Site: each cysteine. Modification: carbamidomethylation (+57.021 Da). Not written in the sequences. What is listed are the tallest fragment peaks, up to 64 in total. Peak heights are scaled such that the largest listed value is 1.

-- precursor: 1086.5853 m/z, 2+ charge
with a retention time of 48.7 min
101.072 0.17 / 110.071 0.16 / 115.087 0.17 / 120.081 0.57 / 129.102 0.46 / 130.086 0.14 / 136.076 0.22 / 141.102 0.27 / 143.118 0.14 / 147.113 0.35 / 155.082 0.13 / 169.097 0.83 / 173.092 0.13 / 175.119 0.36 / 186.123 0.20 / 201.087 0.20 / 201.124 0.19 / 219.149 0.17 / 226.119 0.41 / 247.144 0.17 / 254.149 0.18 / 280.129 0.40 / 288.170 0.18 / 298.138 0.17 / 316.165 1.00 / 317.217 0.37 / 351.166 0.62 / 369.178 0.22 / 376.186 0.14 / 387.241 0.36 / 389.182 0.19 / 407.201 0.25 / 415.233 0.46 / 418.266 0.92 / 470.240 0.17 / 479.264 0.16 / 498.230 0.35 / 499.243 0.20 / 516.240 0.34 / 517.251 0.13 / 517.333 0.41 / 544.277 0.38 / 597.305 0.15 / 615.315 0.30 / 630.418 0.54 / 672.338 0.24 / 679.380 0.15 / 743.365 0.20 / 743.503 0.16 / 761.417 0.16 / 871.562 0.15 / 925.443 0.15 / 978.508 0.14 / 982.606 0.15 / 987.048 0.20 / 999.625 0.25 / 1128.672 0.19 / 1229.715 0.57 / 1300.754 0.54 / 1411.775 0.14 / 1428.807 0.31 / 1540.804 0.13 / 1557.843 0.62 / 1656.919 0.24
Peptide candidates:
- EAPAFVEQATEQQIIVTGIK 50%
- EAPAFVEQATEQQILVTGIK 50%
The I/L forms fit the peaks equally well.
Peaks accounted for under the best match:
101.072,Q immonium
120.081,F immonium
129.102,y1-H2O
130.086,y1-NH3
141.102,int AP-CO
147.113,y1
169.097,int AP
173.092,a2
201.087,b2
201.124,int VT
219.149,int FV-CO
247.144,int FV
280.129,b3-H2O
298.138,b3
316.165,int PAF
317.217,y3
351.166,b4-H2O
369.178,b4
376.186,int FVE
415.233,int PAFV
418.266,y4
498.230,b5-H2O
516.240,b5
517.333,y5
544.277,int PAFVE
597.305,b6-H2O
615.315,b6
630.418,y6
672.338,int PAFVEQ
743.503,y7
871.562,y8
925.443,b9-H2O
982.606,y9-NH3
999.625,y9
1128.672,y10
1229.715,y11
1300.754,y12
1411.775,y13-NH3
1428.807,y13
1540.804,y14-NH3
1557.843,y14
1656.919,y15

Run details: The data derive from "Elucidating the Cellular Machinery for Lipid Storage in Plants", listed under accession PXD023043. Sample species: Nicotiana benthamiana. Sample details: material: leaf GFP affinity capture eluate; extract: GFP-Trap pull-down, in-gel trypsin digest. The peptides result from digestion with trypsin. Acquired on Q Exactive.